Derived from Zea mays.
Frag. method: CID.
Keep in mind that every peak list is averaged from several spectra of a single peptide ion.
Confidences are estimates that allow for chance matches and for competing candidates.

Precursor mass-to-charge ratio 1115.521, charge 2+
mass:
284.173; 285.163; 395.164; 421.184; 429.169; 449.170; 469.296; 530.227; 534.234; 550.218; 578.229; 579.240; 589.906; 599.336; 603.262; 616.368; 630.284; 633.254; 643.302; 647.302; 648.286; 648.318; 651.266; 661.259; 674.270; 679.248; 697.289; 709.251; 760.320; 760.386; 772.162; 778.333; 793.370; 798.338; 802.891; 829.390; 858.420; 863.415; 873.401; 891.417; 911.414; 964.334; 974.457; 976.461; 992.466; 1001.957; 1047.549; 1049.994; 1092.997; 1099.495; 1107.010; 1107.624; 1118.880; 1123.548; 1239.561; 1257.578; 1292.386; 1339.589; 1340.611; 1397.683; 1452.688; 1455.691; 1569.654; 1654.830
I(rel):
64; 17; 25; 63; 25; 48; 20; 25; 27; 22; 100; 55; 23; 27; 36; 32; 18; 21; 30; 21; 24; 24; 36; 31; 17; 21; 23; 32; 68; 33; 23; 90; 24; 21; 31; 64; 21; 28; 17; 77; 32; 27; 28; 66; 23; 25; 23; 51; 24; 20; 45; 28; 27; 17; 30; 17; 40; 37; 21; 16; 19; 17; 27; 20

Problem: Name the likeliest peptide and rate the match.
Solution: MPGYETVLTDFFWEMVHK
Probability correct: 0.99

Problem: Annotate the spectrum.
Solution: y2 (284.173) | y5 (643.302) | y6 (829.390) | y7 (976.461) | y8 (1123.548) | y10 (1339.589) | y11 (1452.688) | y17²⁺ (1049.994) | b4 (449.170) | b5 (578.229) | b6 (679.248) | b7 (778.333) | b8 (891.417) | b9 (992.466) | b6-H2O (661.259) | b7-H2O (760.320) | b8-H2O (873.401) | b9-H2O (974.457) | b13-H2O (1569.654) | a4 (421.184) | a6 (651.266) | a8 (863.415) | parent-NH3²⁺ (1107.010) | int PGYETV (647.302) | b5 isotope (579.240) | y10 isotope (1340.611)

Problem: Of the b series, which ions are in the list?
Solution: b4, b5, b6, b7, b8 and b9.

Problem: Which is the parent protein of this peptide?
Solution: Inositol-tetrakisphosphate 1-kinase 1 (ITPK1, Q84Y01), residues 307 to 324.

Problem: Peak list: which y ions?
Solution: y2, y5, y6, y7, y8, y10, y11 and y17.